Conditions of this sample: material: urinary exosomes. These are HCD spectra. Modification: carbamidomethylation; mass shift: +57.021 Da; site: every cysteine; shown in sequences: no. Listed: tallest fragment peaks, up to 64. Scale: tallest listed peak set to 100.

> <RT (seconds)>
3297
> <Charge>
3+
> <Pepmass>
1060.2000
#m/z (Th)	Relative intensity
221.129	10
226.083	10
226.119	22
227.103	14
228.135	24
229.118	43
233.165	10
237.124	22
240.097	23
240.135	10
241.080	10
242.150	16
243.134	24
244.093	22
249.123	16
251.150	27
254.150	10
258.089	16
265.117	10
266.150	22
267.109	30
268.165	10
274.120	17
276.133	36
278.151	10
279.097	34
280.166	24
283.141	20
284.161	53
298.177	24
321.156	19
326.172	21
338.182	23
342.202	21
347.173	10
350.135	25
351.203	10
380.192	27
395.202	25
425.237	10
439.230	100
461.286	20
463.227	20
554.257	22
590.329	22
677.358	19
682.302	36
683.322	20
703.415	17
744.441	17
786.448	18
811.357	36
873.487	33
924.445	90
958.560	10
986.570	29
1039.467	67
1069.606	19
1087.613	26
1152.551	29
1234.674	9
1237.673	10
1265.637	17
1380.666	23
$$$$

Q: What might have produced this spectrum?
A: PVSPLLHELTFQAMAYDLLDIEQDTYR (confidence 0.99)

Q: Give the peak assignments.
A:
| m/z | ion |
|---|---|
| 221.13 | TF-CO internal |
| 229.12 | DL internal |
| 237.12 | TY-CO internal |
| 243.13 | EL internal |
| 244.09 | QD internal |
| 249.12 | TF internal |
| 251.15 | LH internal |
| 265.12 | TY internal |
| 266.15 | b3-H2O |
| 267.11 | HE internal |
| 274.12 | AMA internal |
| 276.13 | FQ internal |
| 279.10 | YD internal |
| 280.17 | SPL-H2O internal |
| 284.16 | b3 |
| 298.18 | SPL internal |
| 321.16 | y2-NH3 |
| 338.18 | y2 |
| 342.20 | DLL internal |
| 347.17 | FQA internal |
| 350.14 | AYD internal |
| 380.19 | LHE internal |
| 439.23 | y3 |
| 461.29 | PLLH internal |
| 554.26 | y4 |
| 590.33 | PLLHE internal |
| 703.42 | PLLHEL internal |
| 744.44 | b7 |
| 811.36 | y6 |
| 873.49 | b8 |
| 924.45 | y7 |
| 986.57 | b9 |
| 1039.47 | y8 |
| 1069.61 | b10-H2O |
| 1087.61 | b10 |
| 1152.55 | y9 |
| 1234.67 | b11 |
| 1265.64 | y10 |
| 1380.67 | y11 |